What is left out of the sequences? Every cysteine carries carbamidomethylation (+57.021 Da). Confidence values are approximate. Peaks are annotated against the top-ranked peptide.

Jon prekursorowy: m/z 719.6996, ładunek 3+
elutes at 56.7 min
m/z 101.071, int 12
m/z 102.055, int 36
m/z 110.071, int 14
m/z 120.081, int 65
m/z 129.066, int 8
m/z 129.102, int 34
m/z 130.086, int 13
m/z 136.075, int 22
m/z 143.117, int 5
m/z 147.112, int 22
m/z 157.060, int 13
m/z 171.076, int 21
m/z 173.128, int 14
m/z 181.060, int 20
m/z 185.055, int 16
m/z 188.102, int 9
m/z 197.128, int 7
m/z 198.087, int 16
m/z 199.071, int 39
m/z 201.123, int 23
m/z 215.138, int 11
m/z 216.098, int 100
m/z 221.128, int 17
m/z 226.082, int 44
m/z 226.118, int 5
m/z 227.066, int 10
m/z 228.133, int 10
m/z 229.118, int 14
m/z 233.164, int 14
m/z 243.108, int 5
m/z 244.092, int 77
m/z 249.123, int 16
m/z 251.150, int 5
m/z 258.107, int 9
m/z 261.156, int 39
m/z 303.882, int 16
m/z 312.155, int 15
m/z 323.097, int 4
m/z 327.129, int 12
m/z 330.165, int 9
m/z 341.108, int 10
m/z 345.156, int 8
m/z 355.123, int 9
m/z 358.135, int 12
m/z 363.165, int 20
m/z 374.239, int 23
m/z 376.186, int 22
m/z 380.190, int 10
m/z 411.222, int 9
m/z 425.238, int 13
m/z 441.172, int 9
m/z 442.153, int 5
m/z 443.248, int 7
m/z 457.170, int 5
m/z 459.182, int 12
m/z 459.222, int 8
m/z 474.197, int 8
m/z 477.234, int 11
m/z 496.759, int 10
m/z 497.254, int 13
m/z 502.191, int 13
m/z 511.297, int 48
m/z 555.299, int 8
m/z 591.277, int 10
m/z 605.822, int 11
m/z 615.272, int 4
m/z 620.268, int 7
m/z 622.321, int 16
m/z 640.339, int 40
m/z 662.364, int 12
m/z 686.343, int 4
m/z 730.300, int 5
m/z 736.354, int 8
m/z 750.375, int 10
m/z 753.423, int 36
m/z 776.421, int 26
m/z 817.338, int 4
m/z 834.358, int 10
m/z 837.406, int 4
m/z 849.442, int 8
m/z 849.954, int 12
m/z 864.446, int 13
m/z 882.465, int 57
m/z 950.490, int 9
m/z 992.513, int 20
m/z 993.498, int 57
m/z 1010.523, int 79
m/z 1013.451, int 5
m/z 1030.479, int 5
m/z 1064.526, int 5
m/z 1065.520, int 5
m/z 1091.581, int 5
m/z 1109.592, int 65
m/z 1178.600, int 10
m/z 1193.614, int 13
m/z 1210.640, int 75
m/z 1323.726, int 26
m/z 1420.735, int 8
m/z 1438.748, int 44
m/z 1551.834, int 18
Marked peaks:
| m/z | ion |
|---|---|
| 147.112 | y1 +K |
| 261.156 | y2 +N |
| 374.239 | y3 +L |
| 511.297 | y4 +H |
| 640.339 | y5 +E |
| 753.423 | y6 +I |
| 882.465 | y7 +Q[Deamidated] |
| 1010.523 | y8 +Q |
| 1109.592 | y9 +V |
| 555.299 | y9(2+) |
| 1210.640 | y10 +T |
| 605.822 | y10(2+) |
| 1323.726 | y11 +L |
| 662.364 | y11(2+) |
| 1438.748 | y12 +D |
| 1551.834 | y13 +L |
| 776.421 | y13(2+) |
| 849.954 | y14(2+) +F |
| 244.092 | b2 +NE |
| 358.135 | b3 +N |
| 459.182 | b4 +T |
| 834.358 | b7 +FLD |
| 129.102 | y1-18 |
| 130.086 | y1-17 |
| 992.513 | y8-18 |
| 993.498 | y8-17 |
| 496.759 | y8-18(2+) |
| 497.254 | y8-17(2+) |
| 1091.581 | y9-18 |
| 1193.614 | y10-17 |
| 1420.735 | y12-18 |
| 226.082 | b2-18 |
| 227.066 | b2-17 |
| 341.108 | b3-17 |
| 441.172 | b4-18 |
| 442.153 | b4-17 |
| 817.338 | b7-17 |
| 1030.479 | b9-18 |
| 216.098 | a2 |
| 173.128 | internal-TV-28 |
| 197.128 | internal-LT-18 |
| 201.123 | internal-TV |
| 215.138 | internal-LT |
| 221.128 | internal-TF-28 |
| 228.133 | internal-VQ |
| 229.118 | internal-LD |
| 249.123 | internal-TF |
| 251.150 | internal-HL |
| 258.107 | internal-QQ[Deamidated] |
| 312.155 | internal-DLT-18 |
| 330.165 | internal-DLT |
| 345.156 | internal-NTF-18 |
| 363.165 | internal-NTF |
| 376.186 | internal-FLD |
| 380.190 | internal-IEH |
| 443.248 | internal-LDLT |
| 477.234 | internal-TFLD |
| 101.071 | imm. Q |
| 102.055 | imm. E |
| 110.071 | imm. H |
| 120.081 | imm. F |
Assignment: NENTFLDLTVQQ[Deamidated]IEHLNK (prob. 0.98)
Chemical formula: C94H149N25O33 | Mass error: +0.9 ppm | Explained intensity: 78% | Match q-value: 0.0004 | Source protein: UTP--glucose-1-phosphate uridylyltransferase (UGP2, Q16851) | Residues: 134-151 | Neutral mass: 2156.077 Da

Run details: The sample under study is from Homo sapiens. Sample details: material: right atrium biopsy; clinical group: mitral valve regurgitation; fraction: 3. The digest was prepared with trypsin. Fragmentation was carried out by HCD, with Q Exactive as the instrument.